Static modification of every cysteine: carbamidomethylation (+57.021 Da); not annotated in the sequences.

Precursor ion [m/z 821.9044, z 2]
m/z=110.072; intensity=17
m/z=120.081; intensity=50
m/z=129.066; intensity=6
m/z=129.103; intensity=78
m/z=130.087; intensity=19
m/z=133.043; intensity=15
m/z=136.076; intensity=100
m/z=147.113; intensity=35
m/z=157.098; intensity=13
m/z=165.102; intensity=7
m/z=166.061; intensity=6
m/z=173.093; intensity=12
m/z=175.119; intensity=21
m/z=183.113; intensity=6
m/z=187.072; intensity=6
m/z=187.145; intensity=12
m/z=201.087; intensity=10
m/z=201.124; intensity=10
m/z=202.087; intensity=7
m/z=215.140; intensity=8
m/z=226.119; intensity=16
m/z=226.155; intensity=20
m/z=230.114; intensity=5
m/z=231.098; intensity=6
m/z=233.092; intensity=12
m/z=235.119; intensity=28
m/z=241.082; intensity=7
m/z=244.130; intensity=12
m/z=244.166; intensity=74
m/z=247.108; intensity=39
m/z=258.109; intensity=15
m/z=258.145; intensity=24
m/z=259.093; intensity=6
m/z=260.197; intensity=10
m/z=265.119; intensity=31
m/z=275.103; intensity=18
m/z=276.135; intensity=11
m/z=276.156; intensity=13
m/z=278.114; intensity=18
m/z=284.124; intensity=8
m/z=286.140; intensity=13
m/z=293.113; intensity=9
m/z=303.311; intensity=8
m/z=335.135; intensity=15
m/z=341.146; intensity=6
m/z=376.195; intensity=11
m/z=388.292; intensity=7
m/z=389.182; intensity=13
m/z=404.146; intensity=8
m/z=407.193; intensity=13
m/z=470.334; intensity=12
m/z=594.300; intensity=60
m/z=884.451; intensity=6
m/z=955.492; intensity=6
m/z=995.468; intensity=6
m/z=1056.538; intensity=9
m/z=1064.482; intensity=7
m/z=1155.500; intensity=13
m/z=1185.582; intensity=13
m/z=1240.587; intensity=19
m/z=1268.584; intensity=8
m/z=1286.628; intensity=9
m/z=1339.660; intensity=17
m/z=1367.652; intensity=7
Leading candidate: no confident match
Measured neutral mass: 1641.794 Da

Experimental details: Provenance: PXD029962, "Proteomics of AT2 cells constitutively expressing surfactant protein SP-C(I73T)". Material from Mus musculus was analysed. Sample details: strain: C57BL/6J; material: isolated lung alveolar type 2 cells; genotype: Sftpc I73T knock-in (I73T/CreERT). Proteins were subjected to digestion with trypsin. These are HCD spectra acquired on Q Exactive HF.